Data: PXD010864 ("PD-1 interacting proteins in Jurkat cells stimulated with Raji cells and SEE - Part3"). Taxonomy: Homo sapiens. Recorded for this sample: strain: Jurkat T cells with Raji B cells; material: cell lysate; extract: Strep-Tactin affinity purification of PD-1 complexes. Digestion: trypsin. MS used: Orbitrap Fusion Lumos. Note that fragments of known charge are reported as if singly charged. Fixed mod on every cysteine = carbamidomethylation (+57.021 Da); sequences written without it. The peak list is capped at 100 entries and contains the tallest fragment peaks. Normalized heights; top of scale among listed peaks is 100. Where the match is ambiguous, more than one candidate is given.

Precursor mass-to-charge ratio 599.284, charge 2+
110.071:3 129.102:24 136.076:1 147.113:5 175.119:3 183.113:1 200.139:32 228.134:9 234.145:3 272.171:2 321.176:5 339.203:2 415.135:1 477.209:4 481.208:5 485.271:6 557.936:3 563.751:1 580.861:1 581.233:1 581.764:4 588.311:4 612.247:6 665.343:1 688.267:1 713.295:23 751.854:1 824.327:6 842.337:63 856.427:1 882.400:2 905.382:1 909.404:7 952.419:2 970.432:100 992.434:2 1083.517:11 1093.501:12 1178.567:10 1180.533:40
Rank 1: NLKETMCSSK
Posterior probability: 99%
Alternative assignments: none
PTMs: only the fixed ones
Chemical formula: C47H84N14O18S2
Matched intensity: 74%
Bond coverage: 9 of 9
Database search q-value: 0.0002
Neutral mass: 1196.553 Da
Stretches of unproven order: none
Ions assigned: 129.102 -> y1-H2O | 147.113 -> y1 | 200.139 -> a2 | 228.134 -> b2 | 234.145 -> y2 | 321.176 -> y3 | 339.203 -> b3-NH3 | 477.209 -> y8-NH3++ | 481.208 -> y4 | 485.271 -> b4 | 612.247 -> y5 | 713.295 -> y6 | 824.327 -> y7-H2O | 842.337 -> y7 | 952.419 -> y8-H2O | 970.432 -> y8 | 1083.517 -> y9